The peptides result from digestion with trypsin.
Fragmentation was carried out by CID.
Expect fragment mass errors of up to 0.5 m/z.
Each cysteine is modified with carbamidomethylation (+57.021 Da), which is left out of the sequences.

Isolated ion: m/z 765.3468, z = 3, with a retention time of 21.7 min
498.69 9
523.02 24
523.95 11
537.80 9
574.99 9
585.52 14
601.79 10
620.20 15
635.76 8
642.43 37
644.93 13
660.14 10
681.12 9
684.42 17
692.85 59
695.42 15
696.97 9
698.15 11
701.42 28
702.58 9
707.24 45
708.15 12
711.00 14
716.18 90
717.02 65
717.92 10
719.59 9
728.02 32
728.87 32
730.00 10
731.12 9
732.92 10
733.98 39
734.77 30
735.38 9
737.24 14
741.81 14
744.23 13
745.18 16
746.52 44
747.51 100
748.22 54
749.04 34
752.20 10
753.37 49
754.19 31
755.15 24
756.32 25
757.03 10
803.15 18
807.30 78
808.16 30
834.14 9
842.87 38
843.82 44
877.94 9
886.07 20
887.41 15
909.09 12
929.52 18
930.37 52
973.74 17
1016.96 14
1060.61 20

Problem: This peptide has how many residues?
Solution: It contains 25 residues.

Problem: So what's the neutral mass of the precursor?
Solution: First m/z − 1.00728, then × 3: 2293.019 Da.

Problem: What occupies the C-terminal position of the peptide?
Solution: R, arginine.

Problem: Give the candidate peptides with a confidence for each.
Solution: SSSSSSSAASATNSSPAAAATSNHR
Estimated probability: 99%

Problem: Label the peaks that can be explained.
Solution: y7 at 756.32 | y12²⁺ at 585.52 | y13²⁺ at 642.43 | y14²⁺ at 692.85 | y17²⁺ at 807.30 | y18²⁺ at 842.87 | y20²⁺ at 930.37 | y21²⁺ at 973.74 | y22²⁺ at 1016.96 | b8 at 681.12 | b9 at 752.20 | y23²⁺ or b24²⁺ at 1060.61